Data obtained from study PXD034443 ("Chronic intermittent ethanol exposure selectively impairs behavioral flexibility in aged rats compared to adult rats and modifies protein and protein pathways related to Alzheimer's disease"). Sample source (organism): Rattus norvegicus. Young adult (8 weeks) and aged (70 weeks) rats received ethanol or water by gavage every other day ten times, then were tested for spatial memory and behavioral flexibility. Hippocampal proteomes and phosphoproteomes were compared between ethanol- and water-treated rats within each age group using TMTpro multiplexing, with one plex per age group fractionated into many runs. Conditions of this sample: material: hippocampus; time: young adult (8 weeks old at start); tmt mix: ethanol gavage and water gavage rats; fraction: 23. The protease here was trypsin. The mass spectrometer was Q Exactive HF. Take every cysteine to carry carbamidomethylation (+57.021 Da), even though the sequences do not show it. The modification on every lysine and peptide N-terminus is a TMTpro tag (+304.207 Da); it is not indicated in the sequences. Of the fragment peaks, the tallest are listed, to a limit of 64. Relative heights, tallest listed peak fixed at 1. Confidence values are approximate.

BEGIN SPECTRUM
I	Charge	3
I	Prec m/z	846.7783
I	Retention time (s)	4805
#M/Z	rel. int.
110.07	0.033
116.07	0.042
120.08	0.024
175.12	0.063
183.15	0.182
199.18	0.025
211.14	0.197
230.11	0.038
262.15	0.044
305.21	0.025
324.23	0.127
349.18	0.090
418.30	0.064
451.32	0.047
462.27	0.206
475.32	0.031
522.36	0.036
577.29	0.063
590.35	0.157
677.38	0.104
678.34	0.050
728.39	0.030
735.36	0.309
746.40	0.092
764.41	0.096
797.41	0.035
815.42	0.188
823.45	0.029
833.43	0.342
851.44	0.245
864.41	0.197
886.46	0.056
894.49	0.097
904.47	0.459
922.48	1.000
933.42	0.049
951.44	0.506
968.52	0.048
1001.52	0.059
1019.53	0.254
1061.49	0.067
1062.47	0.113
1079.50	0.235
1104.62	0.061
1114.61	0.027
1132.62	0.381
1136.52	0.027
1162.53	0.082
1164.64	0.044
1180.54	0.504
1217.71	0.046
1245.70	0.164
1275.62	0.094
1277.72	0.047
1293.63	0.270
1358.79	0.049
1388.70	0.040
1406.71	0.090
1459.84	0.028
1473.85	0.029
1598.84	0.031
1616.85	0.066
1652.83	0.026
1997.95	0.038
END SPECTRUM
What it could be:
* LGDSSSAPLLLTQSEGTDLSSR - very strong
Chemical formula: C100[13C]7H181N27[15N]2O41
Theoretical neutral mass: 2537.3145 Da
Measured neutral mass: 2537.313 Da
Order not fixed by the main ion series: none
Fragment matches: y_1 at 175.12, int(PL-CO) at 183.15, int(PL) at 211.14, int(TQ) at 230.11, y_2 at 262.15, whole tag at 305.21, int(PLL) at 324.23, y_3 at 349.18, b_1 at 418.30, y_4 at 462.27, b_2 at 475.32, y_5 at 577.29, b_3 at 590.35, b_4 at 677.38, y_6 at 678.34, y_7 at 735.36, b_5-H2O at 746.40, b_5 at 764.41, a_6 at 823.45, b_6-H2O at 833.43, b_6 at 851.44, y_8 at 864.41, a_7 at 894.49, b_7-H2O at 904.47, b_7 at 922.48, y_9-H2O at 933.42, y_9 at 951.44, b_8-H2O at 1001.52, b_8 at 1019.53, y_10-H2O at 1061.49, y_10-NH3 at 1062.47, y_10 at 1079.50, a_9 at 1104.62, b_9-H2O at 1114.61, b_9 at 1132.62, y_11-H2O at 1162.53, y_11 at 1180.54, a_10 at 1217.71, b_10 at 1245.70, y_12-H2O at 1275.62, y_12 at 1293.63, b_11 at 1358.79, y_13-H2O at 1388.70, y_13 at 1406.71, b_12 at 1459.84, y_15-H2O at 1598.84, y_15 at 1616.85